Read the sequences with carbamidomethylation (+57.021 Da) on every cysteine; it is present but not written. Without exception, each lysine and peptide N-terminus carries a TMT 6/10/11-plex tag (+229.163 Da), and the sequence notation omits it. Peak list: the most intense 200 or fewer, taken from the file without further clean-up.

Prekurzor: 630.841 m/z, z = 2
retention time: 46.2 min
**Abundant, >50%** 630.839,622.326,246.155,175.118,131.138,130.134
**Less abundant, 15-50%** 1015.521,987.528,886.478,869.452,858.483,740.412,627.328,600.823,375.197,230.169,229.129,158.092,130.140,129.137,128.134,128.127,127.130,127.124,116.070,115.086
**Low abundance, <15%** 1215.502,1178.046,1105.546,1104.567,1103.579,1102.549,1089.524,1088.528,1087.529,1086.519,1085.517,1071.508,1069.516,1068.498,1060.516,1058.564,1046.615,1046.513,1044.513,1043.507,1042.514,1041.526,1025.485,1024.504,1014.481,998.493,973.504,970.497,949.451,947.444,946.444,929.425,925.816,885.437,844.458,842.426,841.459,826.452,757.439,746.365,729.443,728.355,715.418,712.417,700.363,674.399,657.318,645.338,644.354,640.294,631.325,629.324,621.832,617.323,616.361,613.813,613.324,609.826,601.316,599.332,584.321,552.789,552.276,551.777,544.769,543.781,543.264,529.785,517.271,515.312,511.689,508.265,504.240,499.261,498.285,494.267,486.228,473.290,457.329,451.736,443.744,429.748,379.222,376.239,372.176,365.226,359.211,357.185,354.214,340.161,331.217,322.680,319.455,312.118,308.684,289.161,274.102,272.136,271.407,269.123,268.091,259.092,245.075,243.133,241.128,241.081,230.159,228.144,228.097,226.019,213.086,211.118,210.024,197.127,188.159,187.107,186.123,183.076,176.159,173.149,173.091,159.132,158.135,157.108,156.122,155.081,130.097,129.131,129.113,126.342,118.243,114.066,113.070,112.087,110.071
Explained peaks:
175.118	y1+
246.155	y2+
375.197	y3+
504.240	y4+
617.323	y5+
746.365	y6+
451.736	y7++
359.211	b1+
515.312	b2+
644.354	b3+
757.439	b4+
379.222	b4++
886.478	b5+
443.744	b5++
1015.521	b6+
508.265	b6++
543.781	b7++
157.108	y1-H2O+
158.092	y1-NH3+
228.144	y2-H2O+
229.129	y2-NH3+
357.185	y3-H2O+
486.228	y4-H2O+
728.355	y6-H2O+
885.437	y7-NH3+
498.285	b2-NH3+
627.328	b3-NH3+
740.412	b4-NH3+
869.452	b5-NH3+
998.493	b6-NH3+
499.261	b6-H2O++
331.217	a1+
616.361	a3+
729.443	a4+
858.483	a5+
987.528	a6+
621.832	precursor-H2O++
622.326	precursor-NH3++
630.839	precursor++
241.081	internal EE-H2O
243.133	internal EL
259.092	internal EE
372.176	internal ELE
112.087	imm(R-NH3)
129.113	imm(R)
230.169	tag ion
127.124	reporter ion
127.130	reporter ion
128.127	reporter ion
128.134	reporter ion
129.131	reporter ion
129.137	reporter ion
130.134	reporter ion
130.140	reporter ion
131.138	reporter ion
Possible peptides:
- ERELEEAR	99%
PTMs: only the fixed ones
Formula: C49[13C]4H90N15[15N]O19
Bond coverage: 7 of 7
Residues whose order the peaks leave open: none

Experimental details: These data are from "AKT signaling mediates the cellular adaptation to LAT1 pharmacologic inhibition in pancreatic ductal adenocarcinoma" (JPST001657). This sample is of Homo sapiens origin. Conditions of this sample: strain: MIA PaCa-2; material: cells. Protein digestion was performed with trypsin. Spectrometer: Q Exactive.